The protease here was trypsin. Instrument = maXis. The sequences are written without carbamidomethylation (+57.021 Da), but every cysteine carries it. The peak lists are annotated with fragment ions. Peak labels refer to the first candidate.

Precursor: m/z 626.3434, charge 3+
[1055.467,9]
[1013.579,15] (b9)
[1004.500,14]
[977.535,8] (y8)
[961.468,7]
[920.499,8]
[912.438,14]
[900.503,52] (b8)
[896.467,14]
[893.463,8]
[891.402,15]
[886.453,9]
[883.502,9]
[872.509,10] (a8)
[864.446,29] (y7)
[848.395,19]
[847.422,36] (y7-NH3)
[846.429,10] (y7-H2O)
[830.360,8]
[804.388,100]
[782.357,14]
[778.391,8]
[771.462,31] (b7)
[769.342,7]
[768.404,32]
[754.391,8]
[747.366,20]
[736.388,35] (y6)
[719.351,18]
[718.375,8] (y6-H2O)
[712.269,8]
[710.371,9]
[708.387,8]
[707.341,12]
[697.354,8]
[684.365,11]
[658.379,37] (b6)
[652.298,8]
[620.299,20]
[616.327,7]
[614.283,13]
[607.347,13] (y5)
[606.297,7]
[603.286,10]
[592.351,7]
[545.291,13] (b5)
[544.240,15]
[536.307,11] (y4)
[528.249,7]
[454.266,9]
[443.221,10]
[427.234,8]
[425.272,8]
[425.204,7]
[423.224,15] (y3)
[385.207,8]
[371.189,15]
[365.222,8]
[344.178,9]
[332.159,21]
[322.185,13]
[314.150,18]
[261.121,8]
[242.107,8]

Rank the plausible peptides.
{"KTLDSLLELQEALFEK": 0.90}

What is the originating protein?
rRNA processing protein-like protein (C24_LOCUS26261, A0A5S9YGQ0), residues 217 to 232 (other genes whose proteins hold it: 4).

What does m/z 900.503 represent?
Peak at m/z 900.503, assigned b8: the first 8 residues (KTLDSLLE), charge 1+.

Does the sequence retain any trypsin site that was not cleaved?
1 (after K1).

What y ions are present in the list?
y3, y4, y5, y6, y7 and y8.